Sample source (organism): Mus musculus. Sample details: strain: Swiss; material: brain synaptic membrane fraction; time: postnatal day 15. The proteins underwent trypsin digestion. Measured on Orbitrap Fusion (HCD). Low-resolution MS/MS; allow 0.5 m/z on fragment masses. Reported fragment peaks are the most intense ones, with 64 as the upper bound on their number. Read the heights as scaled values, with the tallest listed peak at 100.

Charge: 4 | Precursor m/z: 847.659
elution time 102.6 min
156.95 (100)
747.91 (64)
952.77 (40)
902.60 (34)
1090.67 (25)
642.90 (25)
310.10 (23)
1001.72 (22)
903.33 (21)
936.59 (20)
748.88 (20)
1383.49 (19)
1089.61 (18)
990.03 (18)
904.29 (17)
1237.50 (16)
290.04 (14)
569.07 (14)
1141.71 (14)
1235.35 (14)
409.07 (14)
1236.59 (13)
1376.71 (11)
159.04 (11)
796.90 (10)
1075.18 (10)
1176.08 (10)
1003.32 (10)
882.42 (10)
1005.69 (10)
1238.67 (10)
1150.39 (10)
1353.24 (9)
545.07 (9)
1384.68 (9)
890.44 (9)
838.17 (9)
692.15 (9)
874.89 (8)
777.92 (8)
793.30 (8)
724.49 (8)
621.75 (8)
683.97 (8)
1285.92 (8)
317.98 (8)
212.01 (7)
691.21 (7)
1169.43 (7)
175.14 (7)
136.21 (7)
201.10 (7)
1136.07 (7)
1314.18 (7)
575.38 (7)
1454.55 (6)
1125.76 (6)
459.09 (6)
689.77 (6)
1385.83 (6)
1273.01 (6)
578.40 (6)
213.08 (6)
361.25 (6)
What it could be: no confident match